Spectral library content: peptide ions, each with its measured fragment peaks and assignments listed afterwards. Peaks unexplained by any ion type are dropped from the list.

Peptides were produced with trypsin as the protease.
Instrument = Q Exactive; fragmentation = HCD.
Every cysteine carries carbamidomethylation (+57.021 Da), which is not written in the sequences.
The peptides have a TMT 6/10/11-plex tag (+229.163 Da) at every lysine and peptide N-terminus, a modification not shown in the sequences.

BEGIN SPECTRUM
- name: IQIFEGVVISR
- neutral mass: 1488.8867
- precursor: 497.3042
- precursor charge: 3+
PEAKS
101.07(2) [Q immonium]
102.06(12) [E immonium]
120.08(100) [F immonium]
157.10(4) [internal GV]
158.09(4) [y1-NH3]
175.12(11) [y1]
230.17(19) [tag ion]
245.12(4) [y2-NH3]
256.16(3) [internal GVV]
262.15(5) [y2]
277.12(3) [internal FE]
315.26(5) [a1]
343.25(9) [b1]
375.23(7) [y3]
471.31(29) [b2]
474.30(12) [y4]
556.40(5) [a3]
584.40(18) [b3]
630.40(16) [y6]
731.46(4) [b4]
759.43(6) [y7]
917.53(3) [b6]
END SPECTRUM
Confidence: very high